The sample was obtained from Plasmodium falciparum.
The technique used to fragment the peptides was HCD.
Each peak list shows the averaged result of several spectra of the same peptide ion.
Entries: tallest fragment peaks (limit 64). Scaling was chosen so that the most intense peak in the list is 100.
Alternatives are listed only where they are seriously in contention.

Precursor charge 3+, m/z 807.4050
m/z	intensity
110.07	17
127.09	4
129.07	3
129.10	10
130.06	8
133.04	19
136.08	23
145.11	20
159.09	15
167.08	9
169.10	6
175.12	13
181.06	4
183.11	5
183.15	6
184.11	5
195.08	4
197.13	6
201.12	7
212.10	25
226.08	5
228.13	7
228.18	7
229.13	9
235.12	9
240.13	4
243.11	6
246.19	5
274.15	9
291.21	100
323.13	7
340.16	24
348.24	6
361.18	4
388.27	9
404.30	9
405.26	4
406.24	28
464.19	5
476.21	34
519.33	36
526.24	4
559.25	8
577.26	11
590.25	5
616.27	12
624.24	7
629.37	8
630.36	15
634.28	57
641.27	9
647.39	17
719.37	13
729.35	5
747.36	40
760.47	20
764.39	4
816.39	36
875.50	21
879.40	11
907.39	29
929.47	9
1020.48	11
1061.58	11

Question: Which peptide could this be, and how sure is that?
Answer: [iTRAQ4plex]-ESDTGLC[Carbamidomethyl]LPNQWDLQLDK[iTRAQ4plex], probability 99%

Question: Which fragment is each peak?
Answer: 291.21 [y1], 406.24 [y2], 519.33 [y3], 647.39 [y4], 760.47 [y5], 875.50 [y6], 1061.58 [y7], 274.15 [b1], 361.18 [b2], 476.21 [b3], 577.26 [b4], 634.28 [b5], 747.36 [b6], 907.39 [b7], 1020.48 [b8], 629.37 [y4-H2O], 630.36 [y4-NH3], 559.25 [b4-H2O], 616.27 [b5-H2O], 729.35 [b6-H2O], 719.37 [a6], 879.40 [a7], 184.11 [int PN-CO], 212.10 [int PN], 243.11 [int NQ], 340.16 [int PNQ], 526.24 [int PNQW], 641.27 [int PNQWD], 133.04 [imm C(cam)], 159.09 [imm W], 145.11 [cleaved tag]

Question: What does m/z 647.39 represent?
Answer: The peak at m/z 647.39 is the ion y4, which here means the last 4 residues (QLDK), charge 1+.